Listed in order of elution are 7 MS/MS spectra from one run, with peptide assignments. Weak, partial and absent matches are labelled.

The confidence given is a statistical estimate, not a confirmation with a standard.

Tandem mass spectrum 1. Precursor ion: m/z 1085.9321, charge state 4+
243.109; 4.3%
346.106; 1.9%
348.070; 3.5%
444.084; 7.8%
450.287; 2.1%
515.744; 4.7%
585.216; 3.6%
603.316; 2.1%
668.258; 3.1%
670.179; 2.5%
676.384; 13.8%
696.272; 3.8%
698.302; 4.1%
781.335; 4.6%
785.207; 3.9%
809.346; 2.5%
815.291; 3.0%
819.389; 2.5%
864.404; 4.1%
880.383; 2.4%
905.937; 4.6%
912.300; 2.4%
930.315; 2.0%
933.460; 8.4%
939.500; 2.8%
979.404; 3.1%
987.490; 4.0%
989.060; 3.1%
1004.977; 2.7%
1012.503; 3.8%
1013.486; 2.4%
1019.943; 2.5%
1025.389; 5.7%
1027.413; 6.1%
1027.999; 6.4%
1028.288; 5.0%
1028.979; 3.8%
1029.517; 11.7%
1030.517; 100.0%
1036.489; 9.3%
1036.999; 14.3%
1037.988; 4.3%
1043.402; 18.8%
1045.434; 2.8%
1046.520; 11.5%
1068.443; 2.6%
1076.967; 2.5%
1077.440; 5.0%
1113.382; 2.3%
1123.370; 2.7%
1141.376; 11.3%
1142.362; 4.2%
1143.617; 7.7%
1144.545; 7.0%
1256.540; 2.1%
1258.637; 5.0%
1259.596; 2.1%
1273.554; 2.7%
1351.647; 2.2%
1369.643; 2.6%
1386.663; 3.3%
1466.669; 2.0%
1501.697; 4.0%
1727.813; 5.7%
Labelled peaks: none
Candidate sequences: no reliable match
Neutral mass: 4339.699 Da

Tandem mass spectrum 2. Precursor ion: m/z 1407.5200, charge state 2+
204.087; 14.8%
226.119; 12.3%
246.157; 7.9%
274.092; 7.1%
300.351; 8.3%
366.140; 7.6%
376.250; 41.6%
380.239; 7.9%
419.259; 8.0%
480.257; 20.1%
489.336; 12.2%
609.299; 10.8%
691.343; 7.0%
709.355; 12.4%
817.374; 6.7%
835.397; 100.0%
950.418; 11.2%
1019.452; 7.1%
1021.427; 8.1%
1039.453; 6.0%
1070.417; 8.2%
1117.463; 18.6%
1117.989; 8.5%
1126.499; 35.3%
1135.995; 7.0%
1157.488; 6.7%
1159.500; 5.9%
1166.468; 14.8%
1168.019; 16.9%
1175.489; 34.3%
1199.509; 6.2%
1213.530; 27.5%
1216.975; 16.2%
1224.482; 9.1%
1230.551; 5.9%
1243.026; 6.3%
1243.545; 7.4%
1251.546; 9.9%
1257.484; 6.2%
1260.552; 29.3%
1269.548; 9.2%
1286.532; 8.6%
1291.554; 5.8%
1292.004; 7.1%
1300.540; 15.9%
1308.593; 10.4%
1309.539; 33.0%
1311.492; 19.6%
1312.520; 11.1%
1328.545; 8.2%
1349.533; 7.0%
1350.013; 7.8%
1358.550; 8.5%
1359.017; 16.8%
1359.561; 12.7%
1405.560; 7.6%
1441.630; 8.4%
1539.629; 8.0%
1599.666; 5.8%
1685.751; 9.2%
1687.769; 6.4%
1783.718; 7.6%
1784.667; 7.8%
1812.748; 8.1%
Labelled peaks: 246.16 y2 +AR, 480.26 y4 +SF, 609.30 y5 +E, 835.40 y7 +PE, 950.42 y8 +D, 1311.49 y11 +GHS(ph), 1539.63 y13 +LD, 1224.48 y21²⁺, 817.37 y7-H2O, 1019.45 y9-H3PO4, 1213.53 y11-H3PO4, 1328.55 y12-H3PO4, 1441.63 y13-H3PO4, 1070.42 y19-H3PO4²⁺, 1175.49 y21-H3PO4²⁺, 709.36 b7-H3PO4, 1405.56 b13-H3PO4, 1358.55 precursor-H3PO4²⁺
Candidate sequences:
#1 GQT(ph)PLTEGS(ph)EDLDGHS(ph)DPEESFAR - 0.90
#2 GQT(ph)PLT(ph)EGSEDLDGHS(ph)DPEESFAR - 0.05
The site of the modification is ambiguous.
Calculated mass: 2813.0144 Da
Protein's organism: Homo sapiens
Neutral mass: 2813.025 Da

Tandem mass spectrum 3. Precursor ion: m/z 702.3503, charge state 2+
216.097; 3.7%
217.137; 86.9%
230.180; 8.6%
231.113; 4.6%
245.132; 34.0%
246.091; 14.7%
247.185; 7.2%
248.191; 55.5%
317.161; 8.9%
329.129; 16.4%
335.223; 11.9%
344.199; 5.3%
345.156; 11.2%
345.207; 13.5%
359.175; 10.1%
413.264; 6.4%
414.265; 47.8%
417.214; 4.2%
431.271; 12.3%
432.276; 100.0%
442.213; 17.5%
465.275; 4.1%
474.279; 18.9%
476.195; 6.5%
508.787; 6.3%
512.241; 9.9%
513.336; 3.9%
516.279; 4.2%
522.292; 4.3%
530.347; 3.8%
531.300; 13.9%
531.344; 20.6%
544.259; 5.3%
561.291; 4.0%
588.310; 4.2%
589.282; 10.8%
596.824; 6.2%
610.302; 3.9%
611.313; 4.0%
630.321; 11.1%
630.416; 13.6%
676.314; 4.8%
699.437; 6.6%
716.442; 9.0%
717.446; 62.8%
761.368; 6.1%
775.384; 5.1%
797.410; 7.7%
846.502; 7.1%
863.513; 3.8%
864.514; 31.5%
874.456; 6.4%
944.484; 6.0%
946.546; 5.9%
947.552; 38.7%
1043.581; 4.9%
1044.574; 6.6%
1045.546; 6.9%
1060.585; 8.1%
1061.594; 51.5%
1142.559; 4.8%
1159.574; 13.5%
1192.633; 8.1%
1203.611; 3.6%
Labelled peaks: 248.19 y2 +PK(+4), 335.22 y3 +S, 432.28 y4 +P, 531.34 y5 +V, 630.42 y6 +V, 717.45 y7 +S, 864.51 y8 +F, 1159.57 y10 +NT(ph), 245.13 b2 +IM, 359.18 b3 +N, 230.18 y2-H2O, 414.27 y4-H2O, 513.34 y5-H2O, 699.44 y7-H2O, 846.50 y8-H2O, 947.55 y9-H3PO4, 474.28 y9-H3PO4²⁺, 1061.59 y10-H3PO4, 531.30 y10-H3PO4²⁺, 1192.63 y11-H3PO4, 596.82 y11-H3PO4²⁺, 442.21 b4-H3PO4, 589.28 b5-H3PO4, 676.31 b6-H3PO4, 775.38 b7-H3PO4, 874.46 b8-H3PO4, 217.14 a2, 246.09 internal MN
Candidate sequences:
#1 IMNT(ph)FSVVPSPK(+4) - 0.90
#2 IMNTFS(ph)VVPSPK(+4) - 0.05
The site of the modification is ambiguous.
Calculated mass: 1402.6869 Da
Neutral mass: 1402.686 Da

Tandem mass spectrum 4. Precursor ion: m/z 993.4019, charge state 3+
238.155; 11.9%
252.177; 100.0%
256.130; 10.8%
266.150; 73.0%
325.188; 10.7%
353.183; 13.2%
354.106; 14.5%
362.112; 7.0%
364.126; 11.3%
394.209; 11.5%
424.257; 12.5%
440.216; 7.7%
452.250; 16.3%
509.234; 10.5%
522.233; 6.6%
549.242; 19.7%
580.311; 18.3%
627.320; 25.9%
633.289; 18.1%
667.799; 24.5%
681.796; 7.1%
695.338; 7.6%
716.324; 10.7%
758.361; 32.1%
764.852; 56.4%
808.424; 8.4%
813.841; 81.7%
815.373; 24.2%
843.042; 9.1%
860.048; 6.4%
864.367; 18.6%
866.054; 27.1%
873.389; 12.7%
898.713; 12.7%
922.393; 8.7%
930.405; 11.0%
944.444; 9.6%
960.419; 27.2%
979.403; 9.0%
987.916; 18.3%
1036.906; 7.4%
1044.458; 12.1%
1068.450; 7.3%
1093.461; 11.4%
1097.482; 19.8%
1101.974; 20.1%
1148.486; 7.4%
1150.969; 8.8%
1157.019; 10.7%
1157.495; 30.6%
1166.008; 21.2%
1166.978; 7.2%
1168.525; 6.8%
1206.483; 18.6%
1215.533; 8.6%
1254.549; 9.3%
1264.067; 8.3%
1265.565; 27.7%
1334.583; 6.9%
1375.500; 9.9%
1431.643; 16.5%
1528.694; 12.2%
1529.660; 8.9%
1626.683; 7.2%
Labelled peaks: 252.18 y2 +AR(+6), 627.32 y5 +PYD, 758.36 y6 +M, 873.39 y7 +D, 960.42 y8 +S, 1097.48 y9 +H, 549.24 y9²⁺, 1168.53 y10 +A, 1265.57 y11 +P, 633.29 y11²⁺, 1626.68 y14 +PPS(ph), 813.84 y14²⁺, 864.37 y15²⁺ +T, 979.40 y17²⁺ +DD, 1036.91 y18²⁺ +D, 1093.46 y19²⁺ +L, 1150.97 y20²⁺ +D, 354.11 b3 +SVS(ph), 1334.58 y12-H3PO4, 667.80 y12-H3PO4²⁺, 1431.64 y13-H3PO4, 716.32 y13-H3PO4²⁺, 1528.69 y14-H3PO4, 764.85 y14-H3PO4²⁺, 815.37 y15-H3PO4²⁺, 930.41 y17-H3PO4²⁺, 987.92 y18-H3PO4²⁺, 1044.46 y19-H3PO4²⁺, 1101.97 y20-H3PO4²⁺, 1166.01 y21-H3PO4²⁺, 1206.48 y21-NH3²⁺, 1215.53 y22-H3PO4²⁺, 1264.07 y23-H3PO4²⁺, 256.13 b3-H3PO4, 353.18 b4-H3PO4, 452.25 b5-H3PO4, 580.31 b6-H3PO4, 695.34 b7-H3PO4, 808.42 b8-H3PO4, 1254.55 b12-H3PO4, 325.19 internal PVQ, 362.11 internal PPS(ph), 364.13 internal VS(ph)P, 440.22 internal PVQD
Candidate sequences:
#1 SVS(ph)PVQDLDDDTPPS(ph)PAHSDMPYDAR(+6) - 0.75
#2 S(ph)VSPVQDLDDDTPPS(ph)PAHSDMPYDAR(+6) - 0.20
The site of the modification is ambiguous.
Protein's organism: Homo sapiens
Neutral mass: 2977.184 Da

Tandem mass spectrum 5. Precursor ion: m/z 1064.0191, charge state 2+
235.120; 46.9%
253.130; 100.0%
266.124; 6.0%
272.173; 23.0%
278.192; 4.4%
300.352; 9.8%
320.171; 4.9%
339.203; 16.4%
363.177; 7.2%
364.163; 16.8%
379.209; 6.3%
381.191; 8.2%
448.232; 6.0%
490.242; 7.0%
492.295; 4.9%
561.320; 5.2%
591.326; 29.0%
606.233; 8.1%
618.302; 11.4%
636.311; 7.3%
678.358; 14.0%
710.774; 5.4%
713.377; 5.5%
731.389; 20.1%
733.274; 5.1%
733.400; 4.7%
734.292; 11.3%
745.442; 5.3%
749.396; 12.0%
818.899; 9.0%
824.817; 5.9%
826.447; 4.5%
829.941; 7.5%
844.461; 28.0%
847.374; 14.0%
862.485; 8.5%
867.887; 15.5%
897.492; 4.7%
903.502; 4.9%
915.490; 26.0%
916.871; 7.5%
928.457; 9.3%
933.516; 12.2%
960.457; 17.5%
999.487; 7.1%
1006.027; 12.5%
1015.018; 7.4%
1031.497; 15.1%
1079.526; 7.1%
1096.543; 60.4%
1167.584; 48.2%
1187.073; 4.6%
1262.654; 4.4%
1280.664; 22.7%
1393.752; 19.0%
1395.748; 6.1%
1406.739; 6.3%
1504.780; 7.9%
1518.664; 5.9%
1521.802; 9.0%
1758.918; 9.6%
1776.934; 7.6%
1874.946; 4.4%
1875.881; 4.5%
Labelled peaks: 253.13 y2 +PH, 381.19 y3 +Q, 591.33 y5 +PI, 678.36 y6 +S, 928.46 y8 +SY, 999.49 y9 +A, 1096.54 y10 +P, 1167.58 y11 +A, 1280.66 y12 +I, 1393.75 y13 +L, 1521.80 y14 +Q, 829.94 y15²⁺ +H, 606.23 b5, 734.29 b6 +Q, 847.37 b7 +L, 960.46 b8 +I, 1031.50 b9 +A, 235.12 y2-H2O, 363.18 y3-H2O, 364.16 y3-NH3, 1079.53 y10-NH3, 1262.65 y12-H2O, 1504.78 y14-NH3, 636.31 b6-H3PO4, 749.40 b7-H3PO4, 862.49 b8-H3PO4, 933.52 b9-H3PO4, 1776.93 b17-H3PO4, 266.12 internal HQ, 339.20 internal PIQ, 379.21 internal IHQ, 492.30 internal IHQL
Candidate sequences:
#1 TSS(ph)IHQLIAPASYSPIQPH - 0.35
#2 TS(ph)SIHQLIAPASYSPIQPH - 0.35
#3 T(ph)SSIHQLIAPASYSPIQPH - 0.25
The site of the modification is ambiguous.
Protein's organism: Homo sapiens
Neutral mass: 2126.024 Da

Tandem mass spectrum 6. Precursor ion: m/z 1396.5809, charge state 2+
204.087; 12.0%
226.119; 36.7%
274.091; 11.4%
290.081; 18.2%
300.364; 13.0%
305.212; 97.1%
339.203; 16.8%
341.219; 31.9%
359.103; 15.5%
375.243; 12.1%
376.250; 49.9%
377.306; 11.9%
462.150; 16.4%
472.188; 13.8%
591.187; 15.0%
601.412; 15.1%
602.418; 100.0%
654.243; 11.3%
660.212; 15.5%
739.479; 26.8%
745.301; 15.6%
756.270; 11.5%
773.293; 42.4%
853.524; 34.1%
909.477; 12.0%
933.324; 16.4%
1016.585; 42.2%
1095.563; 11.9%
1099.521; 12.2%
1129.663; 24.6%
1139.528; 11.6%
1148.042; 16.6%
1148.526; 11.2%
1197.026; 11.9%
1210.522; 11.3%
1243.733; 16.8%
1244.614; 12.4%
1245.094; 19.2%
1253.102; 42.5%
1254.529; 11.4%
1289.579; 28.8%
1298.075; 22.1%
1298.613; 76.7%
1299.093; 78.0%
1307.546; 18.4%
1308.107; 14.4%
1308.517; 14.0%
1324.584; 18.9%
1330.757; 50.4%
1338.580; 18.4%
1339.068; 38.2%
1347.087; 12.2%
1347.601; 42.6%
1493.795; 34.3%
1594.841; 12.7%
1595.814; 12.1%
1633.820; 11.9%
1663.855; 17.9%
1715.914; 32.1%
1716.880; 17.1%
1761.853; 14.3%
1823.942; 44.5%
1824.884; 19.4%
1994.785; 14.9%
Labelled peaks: 377.31 y3 +LIK(+4), 602.42 y5 +PQ, 739.48 y6 +H, 853.52 y7 +N, 1016.59 y8 +Y, 1129.66 y9 +L, 1243.73 y10 +N, 1330.76 y11 +S, 1493.80 y12 +Y, 1594.84 y13 +T, 1761.85 y14 +S(ph), 462.15 b3 +WDC(cam), 591.19 b4 +E, 1663.86 y14-H3PO4, 1197.03 y19-H3PO4²⁺, 1254.53 y20-H3PO4²⁺, 660.21 b5-H3PO4, 773.29 b6-H3PO4, 933.32 b7-H3PO4, 1347.60 precursor-H3PO4²⁺, 339.20 internal PQL
Candidate sequences:
#1 WDC(cam)ES(ph)IC(cam)S(ph)TYSNLYNHPQLIK(+4) - 0.90
#2 WDC(cam)ES(ph)IC(cam)ST(ph)YSNLYNHPQLIK(+4) - 0.05
The site of the modification is ambiguous.
Calculated mass: 2791.1362 Da
Protein's organism: Homo sapiens
Neutral mass: 2791.147 Da

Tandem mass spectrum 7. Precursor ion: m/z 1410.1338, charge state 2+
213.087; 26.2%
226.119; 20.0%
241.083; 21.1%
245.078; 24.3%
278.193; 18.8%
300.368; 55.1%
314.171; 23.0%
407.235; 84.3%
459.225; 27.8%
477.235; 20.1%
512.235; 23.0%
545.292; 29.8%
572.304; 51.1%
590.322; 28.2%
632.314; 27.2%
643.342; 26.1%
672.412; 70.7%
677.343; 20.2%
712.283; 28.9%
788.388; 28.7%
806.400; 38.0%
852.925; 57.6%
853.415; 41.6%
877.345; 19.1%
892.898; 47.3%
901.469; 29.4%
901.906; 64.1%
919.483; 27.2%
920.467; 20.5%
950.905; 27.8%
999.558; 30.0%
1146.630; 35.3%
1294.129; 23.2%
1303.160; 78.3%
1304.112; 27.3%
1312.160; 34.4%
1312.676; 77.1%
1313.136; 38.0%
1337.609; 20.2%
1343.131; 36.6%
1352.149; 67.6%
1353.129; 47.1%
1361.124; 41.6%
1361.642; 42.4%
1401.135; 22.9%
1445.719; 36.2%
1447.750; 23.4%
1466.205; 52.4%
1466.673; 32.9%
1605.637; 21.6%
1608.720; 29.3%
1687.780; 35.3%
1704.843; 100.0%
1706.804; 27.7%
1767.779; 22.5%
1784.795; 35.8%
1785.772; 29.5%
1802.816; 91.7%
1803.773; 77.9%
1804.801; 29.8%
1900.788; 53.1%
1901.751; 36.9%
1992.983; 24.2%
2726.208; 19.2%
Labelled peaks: 407.24 y3 +PER(+6), 1605.64 y13, 1900.79 y16 +PPT, 950.91 y16²⁺, 314.17 b3 +ELA, 477.24 b4 +Y, 590.32 b5 +L, 677.34 b6 +S, 806.40 b7 +E, 919.48 b8 +L, 1608.72 y14-H3PO4, 1802.82 y16-H3PO4, 901.91 y16-H3PO4²⁺, 459.23 b4-H2O, 572.30 b5-H2O, 788.39 b7-H2O, 901.47 b8-H2O, 1401.14 precursor-H2O²⁺
Candidate sequences:
#1 ELAYLSELPPTPLHVS(ph)EDSSS(ph)PER(+6) - 0.35
#2 ELAYLSELPPTPLHVSEDS(ph)SS(ph)PER(+6) - 0.20
#3 ELAYLSELPPTPLHVS(ph)EDS(ph)SSPER(+6) - 0.15
#4 ELAYLSELPPTPLHVSEDSS(ph)S(ph)PER(+6) - 0.05
The site of the modification is ambiguous.
Neutral mass: 2818.253 Da

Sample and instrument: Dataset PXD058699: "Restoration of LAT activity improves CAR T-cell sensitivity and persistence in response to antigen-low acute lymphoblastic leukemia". Sample organism: Homo sapiens. Conditions of this sample: strain: Jurkat (CD22BBz CAR clone) co-incubated with NALM6; material: cells; time: 15 min co-incubation; extract: phosphopeptides (TiO2 and Fe-NTA enrichment); fraction: high pH fraction 6. The enzyme used for digestion was trypsin. Spectra were recorded on Q Exactive HF-X using HCD fragmentation.